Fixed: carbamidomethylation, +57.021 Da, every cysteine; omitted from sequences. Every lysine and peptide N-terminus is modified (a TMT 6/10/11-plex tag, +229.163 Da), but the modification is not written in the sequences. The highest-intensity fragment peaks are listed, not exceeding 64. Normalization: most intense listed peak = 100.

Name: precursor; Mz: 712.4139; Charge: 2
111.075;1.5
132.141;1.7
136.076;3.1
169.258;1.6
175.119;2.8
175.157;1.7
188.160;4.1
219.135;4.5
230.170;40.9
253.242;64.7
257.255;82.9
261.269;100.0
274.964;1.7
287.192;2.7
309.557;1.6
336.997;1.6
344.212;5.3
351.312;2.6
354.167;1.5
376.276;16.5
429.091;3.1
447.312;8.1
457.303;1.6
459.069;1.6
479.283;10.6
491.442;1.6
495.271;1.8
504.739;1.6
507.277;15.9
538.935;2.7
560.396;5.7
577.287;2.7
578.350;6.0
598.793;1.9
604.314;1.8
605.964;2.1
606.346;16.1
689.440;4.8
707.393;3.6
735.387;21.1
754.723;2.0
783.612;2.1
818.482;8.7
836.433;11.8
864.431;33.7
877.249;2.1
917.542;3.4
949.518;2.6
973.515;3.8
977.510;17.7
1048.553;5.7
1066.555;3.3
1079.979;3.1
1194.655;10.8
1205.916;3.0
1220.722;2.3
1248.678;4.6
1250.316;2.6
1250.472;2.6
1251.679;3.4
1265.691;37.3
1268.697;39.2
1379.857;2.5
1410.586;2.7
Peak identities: whole tag 230.170, b6 864.431, b5 735.387, b7 977.510, y1 376.276, b4 606.346, b3 507.277, a6 836.433, a3 479.283, y5 818.482, y2 447.312, a4 578.350, b8 1048.553, y3 560.396, b2 344.212, y4 689.440, a5 707.393, y6 917.542, imm Y 136.076, b1 287.192, a7 949.518
Assignment: GGYVEELAK
Est. probability: 99%
Other contenders: n/a
Mods: only the fixed ones
Intensity explained: 36%
Protein: beta-N-acetylhexosaminidase (B0FN50)
Location: 232-240
Protein's organism: Mytilus galloprovincialis

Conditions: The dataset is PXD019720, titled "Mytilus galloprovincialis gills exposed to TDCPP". Derived from Mytilus galloprovincialis. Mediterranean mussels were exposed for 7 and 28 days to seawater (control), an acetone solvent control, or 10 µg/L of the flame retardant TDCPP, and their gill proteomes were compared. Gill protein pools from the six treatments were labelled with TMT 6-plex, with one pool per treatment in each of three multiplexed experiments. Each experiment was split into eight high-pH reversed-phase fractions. Sample conditions: run type: fraction series; material: gills; mixed conditions: control, solvent control (acetone) and TDCPP 10 µg/L at 7 and 28 days; extract: high pH reversed-phase peptide fraction; fraction: fraction 3. Enzyme: trypsin. Which instrument? LTQ Orbitrap Elite.